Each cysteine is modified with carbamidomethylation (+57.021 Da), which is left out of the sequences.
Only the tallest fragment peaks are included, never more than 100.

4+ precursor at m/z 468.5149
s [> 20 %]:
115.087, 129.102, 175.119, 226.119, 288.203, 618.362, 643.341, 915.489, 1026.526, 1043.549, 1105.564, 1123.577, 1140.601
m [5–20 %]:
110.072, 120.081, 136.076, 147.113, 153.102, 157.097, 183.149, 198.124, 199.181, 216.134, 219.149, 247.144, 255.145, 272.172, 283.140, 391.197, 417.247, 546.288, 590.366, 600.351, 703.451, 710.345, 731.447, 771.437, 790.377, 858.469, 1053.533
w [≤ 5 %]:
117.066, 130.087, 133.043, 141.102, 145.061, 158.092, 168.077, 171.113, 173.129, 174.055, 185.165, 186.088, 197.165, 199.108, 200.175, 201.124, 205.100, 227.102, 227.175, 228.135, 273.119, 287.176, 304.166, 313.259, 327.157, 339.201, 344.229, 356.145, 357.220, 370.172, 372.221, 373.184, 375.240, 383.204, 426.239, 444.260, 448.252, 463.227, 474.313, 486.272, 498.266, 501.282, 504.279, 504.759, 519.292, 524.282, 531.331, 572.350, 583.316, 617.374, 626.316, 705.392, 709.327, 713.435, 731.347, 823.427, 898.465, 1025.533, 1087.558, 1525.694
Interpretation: KVFVGSLPQGSKPEELR (prob. 0.99)
Modifications: none | Theoretical neutral mass: 1870.0312 Da | Mass error: -0.4 ppm | Bonds covered: 13 of 16 | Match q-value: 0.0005 | Measured neutral mass: 1870.030 Da | Peptide ends: one end was not made by the enzyme | Residues the ladder does not order: K1-F3, V4-G5
Assignments: int GS-28 at 117.066, F immonium at 120.081, int VG-28 at 129.102, int GS at 145.061, int VG at 157.097, y1-17 at 158.092, int SL-28 at 173.129, y1 at 175.119, int QG at 186.088, int PQ-28 at 198.124, int PE-28 at 199.108, a2 at 200.175, int SL at 201.124, int SK at 216.134, int VF-28 at 219.149, int PQ at 226.119, int PE at 227.102, int VF at 247.144, int QGS at 273.119, int PQG at 283.140, y2 at 288.203, int FVG at 304.166, int LPQ at 339.201, int PEE at 356.145, b7-18(2+) at 357.220, int PQGS at 370.172, b3 at 375.240, int FVGS at 391.197, y3 at 417.247, int PQGSK at 498.266, b5 at 531.331, y4 at 546.288, a6 at 590.366, b6-18 at 600.351, b6 at 618.362, y5-17 at 626.316, y5 at 643.341, a7 at 703.451, b7-18 at 713.435, b7 at 731.447, y6 at 771.437, y7 at 858.469, y8-17 at 898.465, y8 at 915.489, y9-18 at 1025.533, y9-17 at 1026.526, y9 at 1043.549, y10-17 at 1123.577, y10 at 1140.601

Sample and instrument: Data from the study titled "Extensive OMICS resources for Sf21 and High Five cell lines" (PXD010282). Species listed for the study: Spodoptera frugiperda and Trichoplusia ni. Experimental condition: strain: Sf21; material: cells; extract: tryptic peptides, high pH reversed-phase prefractionated; method: MaxQuant Andromeda peak list, HCD FTMS. Peptides were generated by digestion with trypsin. Fragment m/z values are singly charged equivalents where a charge could be assigned, and as recorded otherwise.